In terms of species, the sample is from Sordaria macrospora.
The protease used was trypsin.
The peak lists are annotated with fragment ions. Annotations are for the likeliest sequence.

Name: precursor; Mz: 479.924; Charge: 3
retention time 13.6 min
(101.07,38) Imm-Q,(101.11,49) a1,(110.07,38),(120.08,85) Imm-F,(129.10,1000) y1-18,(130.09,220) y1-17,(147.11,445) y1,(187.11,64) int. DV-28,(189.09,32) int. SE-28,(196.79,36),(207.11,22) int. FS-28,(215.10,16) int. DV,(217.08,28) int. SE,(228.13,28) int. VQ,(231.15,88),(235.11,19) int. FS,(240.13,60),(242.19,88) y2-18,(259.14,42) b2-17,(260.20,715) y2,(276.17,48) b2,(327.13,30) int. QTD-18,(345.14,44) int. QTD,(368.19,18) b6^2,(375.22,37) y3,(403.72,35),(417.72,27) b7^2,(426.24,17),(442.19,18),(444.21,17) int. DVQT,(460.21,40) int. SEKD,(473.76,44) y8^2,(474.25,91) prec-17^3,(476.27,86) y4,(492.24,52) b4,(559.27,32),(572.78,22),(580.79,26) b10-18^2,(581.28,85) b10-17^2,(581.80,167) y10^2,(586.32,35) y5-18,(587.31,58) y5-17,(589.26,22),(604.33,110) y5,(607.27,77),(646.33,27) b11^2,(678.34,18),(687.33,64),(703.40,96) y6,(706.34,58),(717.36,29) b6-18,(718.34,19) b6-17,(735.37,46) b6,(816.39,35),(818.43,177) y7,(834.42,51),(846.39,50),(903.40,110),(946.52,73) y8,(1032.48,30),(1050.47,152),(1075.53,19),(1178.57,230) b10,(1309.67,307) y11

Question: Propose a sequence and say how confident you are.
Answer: KFSEKDVQTDIK - secure

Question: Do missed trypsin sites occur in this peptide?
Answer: 2, C-terminal to K1 and K5.